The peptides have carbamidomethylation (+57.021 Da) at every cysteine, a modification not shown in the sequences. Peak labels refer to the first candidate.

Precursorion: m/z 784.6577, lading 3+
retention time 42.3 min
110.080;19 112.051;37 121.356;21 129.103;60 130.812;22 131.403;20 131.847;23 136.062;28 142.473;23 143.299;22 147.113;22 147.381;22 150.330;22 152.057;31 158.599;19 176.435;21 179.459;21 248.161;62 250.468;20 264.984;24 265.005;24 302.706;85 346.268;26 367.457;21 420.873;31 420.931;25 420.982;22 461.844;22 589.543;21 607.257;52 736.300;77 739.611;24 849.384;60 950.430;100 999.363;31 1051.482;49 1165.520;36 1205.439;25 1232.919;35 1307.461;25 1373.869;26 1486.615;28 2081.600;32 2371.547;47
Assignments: 129.10 = y1-H2O, 147.11 = y1, 248.16 = y2, 607.26 = y5, 736.30 = y6, 849.38 = y7, 950.43 = y8, 999.36 = b9, 1051.48 = y9, 1165.52 = y10
Best match: SDGVKES(ph)SESTNTTIEDEDTK 40%; or S(ph)DGVKESSESTNTTIEDEDTK 30%; or SDGVKESS(ph)ESTNTTIEDEDTK 15%
Protein: Calcium/calmodulin-dependent protein kinase type II subunit alpha (CAMK2A, Q9UQM7)
Measured neutral mass: 2350.951 Da

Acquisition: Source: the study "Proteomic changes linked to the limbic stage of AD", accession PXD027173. Organism of origin: Homo sapiens. Cleaved with trypsin. Peptides were fragmented with HCD and the spectra were recorded on Q Exactive HF.